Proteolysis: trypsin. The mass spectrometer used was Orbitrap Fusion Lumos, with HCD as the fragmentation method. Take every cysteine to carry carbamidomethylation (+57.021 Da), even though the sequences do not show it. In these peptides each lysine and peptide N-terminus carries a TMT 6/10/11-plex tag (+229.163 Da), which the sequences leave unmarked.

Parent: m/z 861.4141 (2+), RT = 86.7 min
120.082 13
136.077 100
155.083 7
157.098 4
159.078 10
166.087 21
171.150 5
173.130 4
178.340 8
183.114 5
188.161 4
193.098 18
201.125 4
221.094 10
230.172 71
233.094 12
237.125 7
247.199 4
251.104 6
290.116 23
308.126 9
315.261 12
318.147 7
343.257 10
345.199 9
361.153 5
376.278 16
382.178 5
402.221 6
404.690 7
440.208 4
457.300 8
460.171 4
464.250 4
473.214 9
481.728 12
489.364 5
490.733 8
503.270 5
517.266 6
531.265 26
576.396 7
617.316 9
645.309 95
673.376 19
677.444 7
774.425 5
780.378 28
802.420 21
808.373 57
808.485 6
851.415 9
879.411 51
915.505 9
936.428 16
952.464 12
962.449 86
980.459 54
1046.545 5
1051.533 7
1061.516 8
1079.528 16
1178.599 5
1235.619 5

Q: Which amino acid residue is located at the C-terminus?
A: F = phenylalanine.

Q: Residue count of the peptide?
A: 14 residues long.

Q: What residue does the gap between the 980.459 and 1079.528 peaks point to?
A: Gap: 99.069 | Match: valine (V) | Residue mass: 99.068

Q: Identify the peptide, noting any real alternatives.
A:
#1 DGENYATVVGYSAF: near certain

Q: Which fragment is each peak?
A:
120.08 imm F
136.08 imm Y
157.10 internal VG
159.08 internal SA
166.09 y1
173.13 internal TV-CO
183.11 internal TV-H2O
193.10 internal GY-CO
201.13 internal TV
221.09 internal GY
230.17 intact tag
233.09 internal YS-H2O
237.13 y2
251.10 internal YS
290.12 internal GYS-H2O
308.13 internal GYS
345.20 b1
402.22 b2
503.27 a3
531.27 b3
617.32 a4
645.31 b4
780.38 a5
808.37 b5
851.42 a6
879.41 b6
952.46 a7
962.45 b7-H2O
980.46 b7
1051.53 a8
1061.52 b8-H2O
1079.53 b8
1178.60 b9
1235.62 b10

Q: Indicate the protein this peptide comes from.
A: Neural cell adhesion molecule L1-like protein (CHL1, O00533, Homo sapiens), residues 429 to 442.

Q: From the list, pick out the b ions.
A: b1, b2, b3, b4, b5, b6, b7, b8, b9 and b10.

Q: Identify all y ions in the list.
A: y1 and y2.